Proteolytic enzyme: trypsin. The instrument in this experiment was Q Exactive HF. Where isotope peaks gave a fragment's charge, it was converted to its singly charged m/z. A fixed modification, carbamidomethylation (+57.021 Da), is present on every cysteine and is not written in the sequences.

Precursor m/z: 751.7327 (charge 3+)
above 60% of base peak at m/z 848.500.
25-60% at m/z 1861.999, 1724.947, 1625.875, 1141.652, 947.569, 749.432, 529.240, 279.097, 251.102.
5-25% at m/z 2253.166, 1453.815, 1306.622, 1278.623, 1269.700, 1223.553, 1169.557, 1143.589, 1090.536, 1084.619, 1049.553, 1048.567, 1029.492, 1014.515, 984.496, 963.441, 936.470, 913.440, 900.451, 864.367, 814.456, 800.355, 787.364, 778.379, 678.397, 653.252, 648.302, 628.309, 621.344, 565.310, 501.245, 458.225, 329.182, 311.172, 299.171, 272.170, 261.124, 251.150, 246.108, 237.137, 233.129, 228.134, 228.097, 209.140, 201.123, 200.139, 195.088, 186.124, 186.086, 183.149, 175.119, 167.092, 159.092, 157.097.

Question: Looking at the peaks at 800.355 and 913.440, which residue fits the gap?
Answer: Subtraction gives 113.085, which matches the residue mass of leucine or isoleucine (L/I) (113.084).

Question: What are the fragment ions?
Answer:
* 157.097 = internal VG
* 167.092 = internal GH-CO
* 175.119 = y1
* 186.086 = internal QG
* 195.088 = internal GH
* 200.139 = internal LN-CO
* 209.140 = internal HV-CO
* 228.134 = internal LN
* 237.137 = internal HV
* 251.102 = a2
* 251.150 = internal IH
* 279.097 = b2
* 299.171 = internal ALN
* 501.245 = a4
* 529.240 = b4
* 565.310 = y4
* 621.344 = y17^3
* 628.309 = b5
* 678.397 = y5
* 749.432 = y6
* 800.355 = b7
* 848.500 = y7
* 913.440 = b8
* 947.569 = y8
* 1084.619 = y9
* 1141.652 = y10
* 1169.557 = b11
* 1269.700 = y11
* 1278.623 = a12
* 1306.622 = b12
* 1453.815 = y13
* 1625.875 = y15
* 1724.947 = y16
* 1861.999 = y17
* 2253.166 = precursor

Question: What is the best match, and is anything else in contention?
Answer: DYIHVGDLAQGHVVALNYLR
Reliability: very strong
Also possible: n/a